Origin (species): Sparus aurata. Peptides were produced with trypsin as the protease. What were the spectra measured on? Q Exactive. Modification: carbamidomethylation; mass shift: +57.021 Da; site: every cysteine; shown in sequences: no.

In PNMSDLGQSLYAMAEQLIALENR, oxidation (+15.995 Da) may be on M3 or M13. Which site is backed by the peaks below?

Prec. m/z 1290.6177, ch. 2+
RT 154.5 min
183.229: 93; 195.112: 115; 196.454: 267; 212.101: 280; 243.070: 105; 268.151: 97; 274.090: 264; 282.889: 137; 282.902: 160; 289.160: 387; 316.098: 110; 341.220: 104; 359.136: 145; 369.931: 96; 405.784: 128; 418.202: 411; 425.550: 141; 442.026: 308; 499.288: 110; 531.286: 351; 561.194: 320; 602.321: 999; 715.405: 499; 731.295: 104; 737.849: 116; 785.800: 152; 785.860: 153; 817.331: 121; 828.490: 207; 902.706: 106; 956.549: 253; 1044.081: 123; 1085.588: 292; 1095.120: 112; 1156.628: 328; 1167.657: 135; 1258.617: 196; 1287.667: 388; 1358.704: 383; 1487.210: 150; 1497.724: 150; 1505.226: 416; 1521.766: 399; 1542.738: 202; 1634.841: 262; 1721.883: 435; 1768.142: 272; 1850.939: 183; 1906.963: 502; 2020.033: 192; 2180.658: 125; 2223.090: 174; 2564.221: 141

Compatible with y(13) at 1521.766, y(15) at 1721.883 and y(17) at 1906.963: M3. Not compatible: M13. Site assignment: M3 (PNM[+15.9949]SDLGQSLYAMAEQLIALENR).

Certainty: confident
Peak identities: 289.160 -> y(2), 418.202 -> y(3), 531.286 -> y(4), 602.321 -> y(5), 715.405 -> y(6), 828.490 -> y(7), 956.549 -> y(8), 1085.588 -> y(9), 1156.628 -> y(10), 1287.667 -> y(11), 1358.704 -> y(12), 1521.766 -> y(13), 1634.841 -> y(14), 1721.883 -> y(15), 1906.963 -> y(17), 2020.033 -> y(18), 212.101 -> b(2), 359.136 -> b(3), 561.194 -> b(5), 731.295 -> b(7), 1258.617 -> precursor-CH4SO++